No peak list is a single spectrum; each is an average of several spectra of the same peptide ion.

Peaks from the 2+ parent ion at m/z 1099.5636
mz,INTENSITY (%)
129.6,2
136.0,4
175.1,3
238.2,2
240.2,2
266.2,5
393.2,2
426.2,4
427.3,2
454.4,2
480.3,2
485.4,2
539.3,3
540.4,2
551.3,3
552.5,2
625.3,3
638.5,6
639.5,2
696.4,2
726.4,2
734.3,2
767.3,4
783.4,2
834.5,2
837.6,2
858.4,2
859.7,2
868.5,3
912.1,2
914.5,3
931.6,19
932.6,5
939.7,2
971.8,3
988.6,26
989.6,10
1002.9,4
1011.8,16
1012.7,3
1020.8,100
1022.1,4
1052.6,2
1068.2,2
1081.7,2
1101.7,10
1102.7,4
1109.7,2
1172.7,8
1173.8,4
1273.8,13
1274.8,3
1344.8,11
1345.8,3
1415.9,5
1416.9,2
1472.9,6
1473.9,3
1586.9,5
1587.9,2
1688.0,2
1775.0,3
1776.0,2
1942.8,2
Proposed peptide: ASPPASTNGAATALGPPVSASFAR
Conf.: 99%
PTMs: none | Formula: C95H152N28O32 | Calculated mass: 2197.1127 Da | Bonds covered: 18 of 23 | Order taken from the database: A1-S2, P3-A5, P17-V18, F22-A23
Assigned peaks:
y1: 175.1
b3-H2O: 238.2
y3: 393.2
y4: 480.3
y5: 551.3
y6: 638.5
y6 M+1: 639.5
b8: 726.4
b9: 783.4
y8: 834.5
b10-NH3: 837.6
y9: 931.6
y9 M+1: 932.6
y10: 988.6
y10 M+1: 989.6
y22-H2O++: 1011.8
y22++: 1020.8
y11: 1101.7
y11 M+1: 1102.7
y12: 1172.7
y12 M+1: 1173.8
y13: 1273.8
y13 M+1: 1274.8
y14: 1344.8
y14 M+1: 1345.8
y15: 1415.9
y15 M+1: 1416.9
y16: 1472.9
y16 M+1: 1473.9
y17: 1586.9
y17 M+1: 1587.9
y18: 1688.0
y19: 1775.0
y19 M+1: 1776.0

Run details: Sampled organism(s): Zea mays. Ions fragmented via HCD. The fragment scans are low resolution (about ±0.5 m/z).